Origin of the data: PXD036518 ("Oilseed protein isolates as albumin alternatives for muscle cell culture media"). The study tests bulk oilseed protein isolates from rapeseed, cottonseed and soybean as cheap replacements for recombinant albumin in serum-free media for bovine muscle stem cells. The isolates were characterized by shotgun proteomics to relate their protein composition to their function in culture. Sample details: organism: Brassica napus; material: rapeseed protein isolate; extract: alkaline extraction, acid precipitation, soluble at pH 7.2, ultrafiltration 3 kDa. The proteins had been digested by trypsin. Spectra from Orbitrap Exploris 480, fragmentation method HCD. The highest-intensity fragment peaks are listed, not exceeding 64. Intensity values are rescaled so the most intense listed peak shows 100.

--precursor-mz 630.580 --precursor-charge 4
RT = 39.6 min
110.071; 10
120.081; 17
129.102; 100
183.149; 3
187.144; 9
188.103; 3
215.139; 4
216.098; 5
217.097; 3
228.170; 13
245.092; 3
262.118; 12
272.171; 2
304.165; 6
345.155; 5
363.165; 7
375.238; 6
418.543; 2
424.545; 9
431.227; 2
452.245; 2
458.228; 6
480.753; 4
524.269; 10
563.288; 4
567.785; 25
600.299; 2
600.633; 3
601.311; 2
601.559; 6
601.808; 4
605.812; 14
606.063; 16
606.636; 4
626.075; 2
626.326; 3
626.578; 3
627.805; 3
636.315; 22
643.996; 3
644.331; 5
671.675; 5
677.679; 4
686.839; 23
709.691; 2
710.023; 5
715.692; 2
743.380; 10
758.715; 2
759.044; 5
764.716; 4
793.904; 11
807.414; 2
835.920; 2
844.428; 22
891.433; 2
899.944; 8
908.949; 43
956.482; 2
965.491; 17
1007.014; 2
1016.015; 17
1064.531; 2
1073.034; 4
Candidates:
* VKFNTIETTLTHSSGPASYGRPR (high)
Calculated mass: 2518.2928 Da
Matched intensity: 71%
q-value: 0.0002
Neutral mass: 2518.291 Da
Order not shown by the fragments: P16-R21, P22-R23
Ion assignments:
110.071; 10 imm. H
120.081; 17 imm. F
129.102; 100 ?
183.149; 3 ?
187.144; 9 int. TI-CO
188.103; 3 int. NT-CO
215.139; 4 int. TI
216.098; 5 int. NT
217.097; 3 ?
228.170; 13 b2
245.092; 3 ?
262.118; 12 int. FN
272.171; 2 y2
304.165; 6 ?
345.155; 5 int. FNT-H2O
363.165; 7 int. FNT
375.238; 6 b3
418.543; 2 ?
424.545; 9 y12 3+
431.227; 2 ?
452.245; 2 y8 2+
458.228; 6 y13 3+
480.753; 4 y9 2+
524.269; 10 y10 2+
563.288; 4 y16 3+
567.785; 25 y11 2+
600.299; 2 ?
600.633; 3 ?
601.311; 2 ?
601.559; 6 ?
601.808; 4 ?
605.812; 14 y22 4+
606.063; 16 y22 4+ isotope
606.636; 4 ?
626.075; 2 precursor-H2O 4+
626.326; 3 precursor-NH3 4+
626.578; 3 precursor-NH3 4+ isotope
627.805; 3 y12-NH3 2+
636.315; 22 y12 2+
643.996; 3 y18 3+
644.331; 5 y18 3+ isotope
671.675; 5 ?
677.679; 4 y19 3+
686.839; 23 y13 2+
709.691; 2 ?
710.023; 5 ?
715.692; 2 y20 3+
743.380; 10 y14 2+
758.715; 2 ?
759.044; 5 ?
764.716; 4 y21 3+
793.904; 11 y15 2+
807.414; 2 y22 3+
835.920; 2 y16-NH3 2+
844.428; 22 y16 2+
891.433; 2 ?
899.944; 8 y17-H2O 2+
908.949; 43 y17 2+
956.482; 2 y18-H2O 2+
965.491; 17 y18 2+
1007.014; 2 y19-H2O 2+
1016.015; 17 y19 2+
1064.531; 2 y20-NH3 2+
1073.034; 4 y20 2+